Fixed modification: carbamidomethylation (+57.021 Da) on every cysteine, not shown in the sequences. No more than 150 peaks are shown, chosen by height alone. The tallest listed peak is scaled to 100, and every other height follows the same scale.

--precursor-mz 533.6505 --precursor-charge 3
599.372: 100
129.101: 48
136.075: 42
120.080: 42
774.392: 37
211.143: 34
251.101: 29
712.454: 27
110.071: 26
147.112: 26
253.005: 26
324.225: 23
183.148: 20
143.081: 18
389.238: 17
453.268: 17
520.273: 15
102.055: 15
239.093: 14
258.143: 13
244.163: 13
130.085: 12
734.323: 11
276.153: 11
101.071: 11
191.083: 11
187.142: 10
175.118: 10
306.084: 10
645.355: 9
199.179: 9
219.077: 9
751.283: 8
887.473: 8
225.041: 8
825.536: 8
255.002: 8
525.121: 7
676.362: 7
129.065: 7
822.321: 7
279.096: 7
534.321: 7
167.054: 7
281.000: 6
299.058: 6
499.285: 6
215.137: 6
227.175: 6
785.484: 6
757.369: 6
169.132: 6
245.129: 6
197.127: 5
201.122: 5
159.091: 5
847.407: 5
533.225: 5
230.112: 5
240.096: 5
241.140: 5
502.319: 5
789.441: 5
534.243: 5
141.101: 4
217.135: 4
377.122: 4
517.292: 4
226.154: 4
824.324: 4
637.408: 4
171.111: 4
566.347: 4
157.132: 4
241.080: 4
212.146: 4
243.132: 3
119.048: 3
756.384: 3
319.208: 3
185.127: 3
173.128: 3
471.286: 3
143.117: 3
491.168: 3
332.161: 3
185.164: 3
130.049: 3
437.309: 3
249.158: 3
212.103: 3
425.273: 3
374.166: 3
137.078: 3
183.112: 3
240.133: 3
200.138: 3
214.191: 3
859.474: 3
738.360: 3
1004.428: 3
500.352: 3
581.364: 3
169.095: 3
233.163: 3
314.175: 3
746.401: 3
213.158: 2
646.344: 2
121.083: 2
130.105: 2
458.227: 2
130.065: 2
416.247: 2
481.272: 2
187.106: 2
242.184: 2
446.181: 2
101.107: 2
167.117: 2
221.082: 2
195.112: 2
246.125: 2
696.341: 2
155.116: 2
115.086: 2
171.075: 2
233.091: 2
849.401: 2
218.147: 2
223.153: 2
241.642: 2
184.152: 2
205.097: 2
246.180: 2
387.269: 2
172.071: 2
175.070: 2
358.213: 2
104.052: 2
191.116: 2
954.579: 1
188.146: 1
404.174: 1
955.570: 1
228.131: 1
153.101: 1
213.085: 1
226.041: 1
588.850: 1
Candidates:
- KISSTQEILPLLEK - near certain
PTMs: none
Monoisotopic mass: 1597.9291 Da
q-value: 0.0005
Neutral mass: 1597.930 Da
Residues the ladder does not order: K1-I2
Fragment assignments:
* 147.112 = y1
* 276.153 = y2
* 389.238 = y3
* 502.319 = y4
* 599.372 = y5
* 712.454 = y6
* 825.536 = y7
* 954.579 = y8
* 242.184 = b2
* 416.247 = b4
* 517.292 = b5
* 645.355 = b6
* 774.392 = b7
* 887.473 = b8
* 129.101 = y1-H2O
* 130.085 = y1-NH3
* 258.143 = y2-H2O
* 130.065 = y2-NH3++
* 581.364 = y5-H2O
* 499.285 = b5-H2O
* 314.175 = b6-H2O++
* 756.384 = b7-H2O
* 757.369 = b7-NH3
* 101.107 = a1
* 214.191 = a2
* 746.401 = a7
* 324.225 = int ILP
* 404.174 = int SSTQ
* 437.309 = int ILPL
* 453.268 = int EILP
* 101.071 = immonium Q
* 102.055 = immonium E

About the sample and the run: The peptides result from digestion with trypsin. Spectra from Q Exactive. The peak lists were processed by MaxQuant, which moves fragments of known charge to their 1+ m/z.